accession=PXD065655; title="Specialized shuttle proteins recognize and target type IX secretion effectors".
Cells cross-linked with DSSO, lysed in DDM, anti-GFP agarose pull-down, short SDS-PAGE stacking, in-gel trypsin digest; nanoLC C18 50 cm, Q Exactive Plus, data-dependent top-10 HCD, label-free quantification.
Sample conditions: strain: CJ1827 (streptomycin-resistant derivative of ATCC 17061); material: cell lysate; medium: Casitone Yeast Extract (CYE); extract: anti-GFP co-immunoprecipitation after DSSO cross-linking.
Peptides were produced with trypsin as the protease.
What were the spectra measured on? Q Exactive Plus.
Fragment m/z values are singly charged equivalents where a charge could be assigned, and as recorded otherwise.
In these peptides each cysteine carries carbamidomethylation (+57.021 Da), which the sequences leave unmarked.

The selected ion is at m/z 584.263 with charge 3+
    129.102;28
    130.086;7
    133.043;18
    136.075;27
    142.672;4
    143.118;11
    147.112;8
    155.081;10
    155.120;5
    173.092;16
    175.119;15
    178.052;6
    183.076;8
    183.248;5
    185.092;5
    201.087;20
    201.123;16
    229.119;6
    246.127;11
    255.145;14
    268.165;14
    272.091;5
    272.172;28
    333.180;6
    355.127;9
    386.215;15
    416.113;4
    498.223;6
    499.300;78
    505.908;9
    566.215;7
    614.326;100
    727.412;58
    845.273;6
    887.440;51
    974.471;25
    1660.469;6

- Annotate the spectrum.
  [(175.119, "y1 +R"), (272.172, "y2 +P"), (386.215, "y3 +N"), (499.300, "y4 +L"), (614.326, "y5 +D"), (727.412, "y6 +L"), (887.440, "y7 +C"), (974.471, "y8 +S"), (201.087, "b2 +EA"), (255.145, "y2-NH3"), (183.076, "b2-H2O"), (498.223, "b5-H2O"), (173.092, "a2"), (201.123, "internal IS"), (229.119, "internal LD"), (133.043, "C(cam) immonium")]

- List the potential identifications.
  EAISDCTSCLDLNPR - near certain